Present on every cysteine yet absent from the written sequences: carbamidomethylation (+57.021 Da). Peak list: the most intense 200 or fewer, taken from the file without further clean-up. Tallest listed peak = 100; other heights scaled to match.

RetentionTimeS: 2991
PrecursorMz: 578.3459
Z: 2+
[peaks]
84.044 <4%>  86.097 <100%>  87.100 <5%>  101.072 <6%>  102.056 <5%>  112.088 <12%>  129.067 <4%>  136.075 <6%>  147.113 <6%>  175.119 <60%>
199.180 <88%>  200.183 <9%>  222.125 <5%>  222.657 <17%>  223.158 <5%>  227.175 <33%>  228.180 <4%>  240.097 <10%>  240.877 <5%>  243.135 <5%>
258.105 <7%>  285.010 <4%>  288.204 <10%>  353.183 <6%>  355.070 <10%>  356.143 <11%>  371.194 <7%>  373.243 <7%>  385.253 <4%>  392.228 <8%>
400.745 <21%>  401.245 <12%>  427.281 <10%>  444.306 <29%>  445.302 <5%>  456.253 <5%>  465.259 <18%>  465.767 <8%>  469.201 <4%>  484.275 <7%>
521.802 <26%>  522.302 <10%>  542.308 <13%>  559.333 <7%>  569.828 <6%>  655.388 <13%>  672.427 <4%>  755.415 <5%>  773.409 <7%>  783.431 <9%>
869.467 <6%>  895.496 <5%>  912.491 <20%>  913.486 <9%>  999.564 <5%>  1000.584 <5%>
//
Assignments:
175.119	y1+ +R
444.306	y3+ +LR
559.333	y4+ +D
672.427	y5+ +L
400.745	y6++ +Q
465.259	y7++ +E
521.802	y8++ +I
227.175	b2+ +II
484.275	b4+ +EQ
427.281	y3-NH3+
542.308	y4-NH3+
655.388	y5-NH3+
392.228	y6-NH3++
912.491	y7-NH3+
456.253	y7-H2O++
199.180	a2+
569.828	precursor-NH3++
243.135	internal-IE
353.183	internal-IEQ-H2O
371.194	internal-IEQ
84.044	immonium E-H2O
86.097	immonium L/I
101.072	immonium Q
102.056	immonium E
112.088	immonium R-NH3
87.100	immonium L/I iso1
200.183	a2+ iso1
228.180	b2+ iso1
401.245	y6++ iso1
522.302	y8++ iso1
Candidates, best first:
1) IIEQLDLRR (99%)
Modified residues: none | Chemical formula: C50H90N16O15 | Calculated monoisotopic mass: 1154.6772 Da | Matched intensity: 76% | Backbone bonds with an ion: 7 of 8 | Measured neutral mass: 1154.677 Da | Order not shown by the fragments: L7-R8

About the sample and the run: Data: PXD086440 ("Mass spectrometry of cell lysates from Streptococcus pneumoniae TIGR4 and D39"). Species in the dataset: Streptococcus pneumoniae TIGR4 and Streptococcus pneumoniae D39. Sample details: strain: TIGR4; genotype: wild type; material: cell lysate; extract: size-exclusion fractions 4-5, >10 kDa, SDS-PAGE band. Proteins were proteolysed with trypsin. Instrument = Q Exactive HF.